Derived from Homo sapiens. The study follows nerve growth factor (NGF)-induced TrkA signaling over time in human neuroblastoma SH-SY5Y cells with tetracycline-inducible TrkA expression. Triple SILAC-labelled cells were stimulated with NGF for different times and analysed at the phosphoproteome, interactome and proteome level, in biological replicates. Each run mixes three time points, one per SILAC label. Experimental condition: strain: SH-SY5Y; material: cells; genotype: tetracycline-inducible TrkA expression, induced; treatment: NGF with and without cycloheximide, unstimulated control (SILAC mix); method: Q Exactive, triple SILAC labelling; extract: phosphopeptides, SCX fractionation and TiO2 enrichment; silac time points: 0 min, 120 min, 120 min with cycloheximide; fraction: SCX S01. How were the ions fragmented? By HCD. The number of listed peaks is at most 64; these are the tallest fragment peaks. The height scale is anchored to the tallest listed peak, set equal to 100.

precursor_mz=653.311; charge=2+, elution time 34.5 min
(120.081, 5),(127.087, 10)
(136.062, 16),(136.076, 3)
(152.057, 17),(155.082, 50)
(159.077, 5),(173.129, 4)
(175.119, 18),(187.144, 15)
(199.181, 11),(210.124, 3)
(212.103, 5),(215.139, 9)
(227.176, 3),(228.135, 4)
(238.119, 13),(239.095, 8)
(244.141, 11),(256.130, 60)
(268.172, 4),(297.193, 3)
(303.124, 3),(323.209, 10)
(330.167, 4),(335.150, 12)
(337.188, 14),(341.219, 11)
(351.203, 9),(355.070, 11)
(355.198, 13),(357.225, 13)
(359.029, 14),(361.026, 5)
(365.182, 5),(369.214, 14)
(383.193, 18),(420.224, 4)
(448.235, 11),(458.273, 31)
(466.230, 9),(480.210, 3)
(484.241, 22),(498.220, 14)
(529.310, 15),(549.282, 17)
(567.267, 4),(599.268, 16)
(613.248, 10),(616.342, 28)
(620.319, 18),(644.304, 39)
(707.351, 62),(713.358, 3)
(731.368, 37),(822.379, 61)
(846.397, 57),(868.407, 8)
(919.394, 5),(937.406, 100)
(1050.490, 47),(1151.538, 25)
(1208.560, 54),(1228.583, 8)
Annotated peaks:
- y1, 175.12
- y2, 335.15
- y3, 448.24
- y4, 549.28
- y5, 620.32
- y6, 707.35
- y7, 822.38
- y8, 937.41
- y9, 1050.49
- y10, 1151.54
- y11, 1208.56
- b2, 155.08
- b3, 256.13
- b4, 369.21
- b5, 484.24
- b6, 599.27
- y8-H2O, 919.39
- y10-H2O^2, 567.27
- b3-H2O, 238.12
- b4-H2O, 351.20
- b5-H2O, 466.23
- a2, 127.09
- a3, 228.14
- a4, 341.22
- precursor-H2O^2, 644.30
- internal-GT, 159.08
- internal-TL-CO, 187.14
- internal-TL, 215.14
- internal-TLD, 330.17
Best hit: PGTLDDSATIC[+57.0215]R
Probability: 0.99
PTMs: carbamidomethylation on C11; Calculated mass: 1304.6031 Da; Protein match: Transcription intermediary factor 1-beta (TRIM28, Q13263); Position in protein: 618-629; Protein's organism: Homo sapiens; Precursor neutral mass: 1304.607 Da